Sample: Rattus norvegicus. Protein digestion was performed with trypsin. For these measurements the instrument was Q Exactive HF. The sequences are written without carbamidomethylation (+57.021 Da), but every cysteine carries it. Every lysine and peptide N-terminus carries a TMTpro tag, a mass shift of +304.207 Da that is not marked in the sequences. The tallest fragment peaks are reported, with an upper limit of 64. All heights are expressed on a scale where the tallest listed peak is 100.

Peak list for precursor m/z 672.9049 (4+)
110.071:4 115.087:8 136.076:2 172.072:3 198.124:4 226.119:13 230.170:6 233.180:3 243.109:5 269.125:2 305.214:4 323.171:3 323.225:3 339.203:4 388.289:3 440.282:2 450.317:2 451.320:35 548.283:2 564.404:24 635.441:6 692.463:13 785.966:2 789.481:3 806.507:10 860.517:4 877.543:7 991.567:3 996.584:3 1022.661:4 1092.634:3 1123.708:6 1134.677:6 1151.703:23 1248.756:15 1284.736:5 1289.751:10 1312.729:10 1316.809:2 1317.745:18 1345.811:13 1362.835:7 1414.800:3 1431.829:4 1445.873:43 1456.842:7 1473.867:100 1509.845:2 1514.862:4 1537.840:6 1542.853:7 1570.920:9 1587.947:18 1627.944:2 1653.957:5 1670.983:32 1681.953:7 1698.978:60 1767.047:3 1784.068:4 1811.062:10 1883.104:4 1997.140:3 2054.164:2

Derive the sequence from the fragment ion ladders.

The 4+ precursor at m/z 672.9049 corresponds to a neutral mass of 2687.590 Da.

For the y series, read from the C-terminus and start from water plus a proton (19.018):
y1 451.320: +432.302 = K(+304.21)
y2 564.404: +113.084 = L/I
y3 635.441: +71.037 = A
y4 692.463: +57.022 = G
y5 806.507: +114.044 = N
y6 877.543: +71.036 = A
From the last y ion up to MH+: 1811.05 = an unassigned stretch

Starting from a proton (1.007), the b series reads from the N-terminus:
b 1022.661: +1021.654 = an unassigned stretch
b 1151.703: +129.042 = E
b 1248.756: +97.053 = P
b 1345.811: +97.055 = P
b 1473.867: +128.056 = Q
b 1570.920: +97.053 = P
b 1698.978: +128.058 = Q
b 1883.104: +184.126 = a gap, perhaps A + L/I
b 1997.140: +114.036 = N
b 2054.164: +57.024 = G
MH+ minus water minus the last b ion: 616.42 = an unassigned stretch

Joining the ladders at b 1698.978 and y 877.543: 113.08 = L/I

The steps fix <gap 1021.654>EPPQPQLANGALK, where a mass stands for residues that they leave open. L is written for L/I.

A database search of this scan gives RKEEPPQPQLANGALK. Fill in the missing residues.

1021.654 Da is [TMTpro]-RK[TMTpro]E, whose residues add up to 1021.653.
Total: 2687.590 Da calculated, 2687.590 Da from the precursor.

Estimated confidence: almost certain
Ions assigned: internal NG at 172.07, internal PQ-CO at 198.12, internal PQ at 226.12, internal ANG at 243.11, cleaved tag at 305.21, internal PPQ at 323.17, internal PQL at 339.20, y1 at 451.32, internal PPQPQ at 548.28, y2 at 564.40, y3 at 635.44, y4 at 692.46, b8++ at 785.97, y5-NH3 at 789.48, y5 at 806.51, y6-NH3 at 860.52, y6 at 877.54, b3 at 1022.66, a4 at 1123.71, b4-NH3 at 1134.68, b4 at 1151.70, b5 at 1248.76, b6 at 1345.81, a7 at 1445.87, b7-NH3 at 1456.84, b7 at 1473.87, b8 at 1570.92, a9 at 1670.98, b9-NH3 at 1681.95, b9 at 1698.98, b11 at 1883.10, b12 at 1997.14, b13 at 2054.16